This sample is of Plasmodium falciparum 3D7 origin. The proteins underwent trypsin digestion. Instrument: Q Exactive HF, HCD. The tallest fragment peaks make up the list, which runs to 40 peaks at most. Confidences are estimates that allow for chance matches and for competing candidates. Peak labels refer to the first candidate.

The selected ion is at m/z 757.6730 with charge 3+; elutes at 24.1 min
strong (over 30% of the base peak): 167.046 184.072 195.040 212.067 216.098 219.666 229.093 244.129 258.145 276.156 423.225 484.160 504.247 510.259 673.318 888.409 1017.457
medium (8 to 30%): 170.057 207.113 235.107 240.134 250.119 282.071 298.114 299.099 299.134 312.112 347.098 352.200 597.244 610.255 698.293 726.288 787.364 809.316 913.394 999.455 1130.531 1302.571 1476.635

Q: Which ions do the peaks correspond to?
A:
ion	m/z
SF-CO internal	207.113
b2-NH3	212.067
SQ internal	216.098
b2	229.093
SF internal	235.107
y2-H2O	258.145
y2	276.156
b3-H2O	298.114
b3-NH3	299.099
HC(+71.04) internal	312.112
TIH internal	352.200
y3	423.225
HC(+71.04)GD internal	484.160
y4	510.259
y5	673.318
y6	787.364
y7	888.409
y8-H2O	999.455
y8	1017.457
y9	1130.531
y11	1302.571
y12	1476.635

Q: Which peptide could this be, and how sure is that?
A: NNSQTIHC(+71.04)GDIETNYSFEK
How sure: 90%
Next best: n/a

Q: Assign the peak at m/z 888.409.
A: It is y7 at m/z 888.409: the last 7 residues (TNYSFEK), charge 1+.

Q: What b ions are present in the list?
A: b2.